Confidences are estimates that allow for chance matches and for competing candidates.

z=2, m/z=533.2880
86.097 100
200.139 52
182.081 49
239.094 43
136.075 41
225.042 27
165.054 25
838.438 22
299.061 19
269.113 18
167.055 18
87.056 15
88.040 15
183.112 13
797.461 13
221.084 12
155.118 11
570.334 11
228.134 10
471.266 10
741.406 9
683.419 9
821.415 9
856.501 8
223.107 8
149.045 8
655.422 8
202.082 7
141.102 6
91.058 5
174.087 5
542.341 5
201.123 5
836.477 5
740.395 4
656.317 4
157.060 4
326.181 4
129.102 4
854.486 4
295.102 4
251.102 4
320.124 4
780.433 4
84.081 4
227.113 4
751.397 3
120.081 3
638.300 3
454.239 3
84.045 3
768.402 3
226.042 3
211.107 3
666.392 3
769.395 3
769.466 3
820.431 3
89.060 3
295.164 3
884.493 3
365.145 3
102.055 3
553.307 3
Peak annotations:
| m/z | ion |
|---|---|
| 182.081 | y1 +Y |
| 269.113 | y2 +S |
| 838.438 | y7 |
| 228.134 | b2 +NL |
| 471.266 | b4 +SR |
| 570.334 | b5 +V |
| 683.419 | b6 +I |
| 797.461 | b7 +N |
| 884.493 | b8 +S |
| 251.102 | y2-H2O |
| 365.145 | y3-H2O |
| 820.431 | y7-H2O |
| 821.415 | y7-NH3 |
| 211.107 | b2-NH3 |
| 454.239 | b4-NH3 |
| 553.307 | b5-NH3 |
| 666.392 | b6-NH3 |
| 780.433 | b7-NH3 |
| 87.056 | a1 |
| 200.139 | a2 |
| 542.341 | a5 |
| 655.422 | a6 |
| 769.466 | a7 |
| 856.501 | a8 |
| 174.087 | int. NS-CO |
| 183.112 | int. LS-H2O |
| 201.123 | int. LS |
| 202.082 | int. NS |
| 86.097 | imm L/I |
| 136.075 | imm Y |
Rank 1: NLSRVINSY (confidence 0.99)
Chemical formula: C46H76N14O15; Theoretical neutral mass: 1064.5615 Da; Mass error: -0.0 ppm; Explained intensity: 61%; Bond coverage: 6 of 8; From protein: ADP-ribosylation factor-binding protein GGA3 (GGA3, Q9NZ52); Measured neutral mass: 1064.561 Da; Residues whose order the peaks leave open: N1-L2, S3-R4

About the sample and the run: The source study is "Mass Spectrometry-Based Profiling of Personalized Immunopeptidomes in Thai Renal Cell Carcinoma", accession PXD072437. The sample was taken from Homo sapiens. Sample details: material: kidney tumour tissue; clinical group: renal cell carcinoma; extract: HLA class I immunopeptides (W6/32 immunoprecipitation); fraction: 2. Digestion: none; peptides measured without protease treatment. Mass spectrometer used: Q Exactive HF.